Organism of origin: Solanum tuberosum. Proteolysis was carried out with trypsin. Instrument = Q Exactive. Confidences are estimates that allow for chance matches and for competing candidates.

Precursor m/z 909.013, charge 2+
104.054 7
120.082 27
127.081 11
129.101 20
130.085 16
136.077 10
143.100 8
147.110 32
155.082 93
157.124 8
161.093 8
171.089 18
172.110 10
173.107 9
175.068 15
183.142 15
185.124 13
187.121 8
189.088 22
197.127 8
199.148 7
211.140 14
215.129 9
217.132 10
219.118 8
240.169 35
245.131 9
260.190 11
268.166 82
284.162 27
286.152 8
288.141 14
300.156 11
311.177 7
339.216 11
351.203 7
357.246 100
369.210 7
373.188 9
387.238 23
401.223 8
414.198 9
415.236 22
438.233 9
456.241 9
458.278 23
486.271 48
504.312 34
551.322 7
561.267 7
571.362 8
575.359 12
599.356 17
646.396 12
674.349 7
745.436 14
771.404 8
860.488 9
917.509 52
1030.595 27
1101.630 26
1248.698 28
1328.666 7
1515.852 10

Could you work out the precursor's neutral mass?
(m/z − 1.00728) × 2 = 1816.011 Da.

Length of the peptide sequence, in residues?
Number of residues: 18.

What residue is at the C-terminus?
Lysine, written K.

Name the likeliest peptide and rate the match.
{"TSIPGIFAIGDVAAFPLK": 0.99}

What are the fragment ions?
357.246 = y3, 268.166 = int(IPG), 917.509 = y9, 486.271 = int(PGIFA), 504.312 = y4, 1248.698 = y12, 120.082 = F immonium, 284.162 = b3-H2O, 1030.595 = y10, 1101.630 = y11, 415.236 = int(PGIF), 189.088 = b2, 129.101 = y1-H2O, 599.356 = int(PGIFAI), 130.085 = y1-NH3, 646.396 = y6, 575.359 = y5, 1515.852 = y15, 438.233 = b5-H2O, 456.241 = b5, 860.488 = y8, 161.093 = a2, 551.322 = y11++

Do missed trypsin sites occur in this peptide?
No site was missed.

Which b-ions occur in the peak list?
b2 and b5.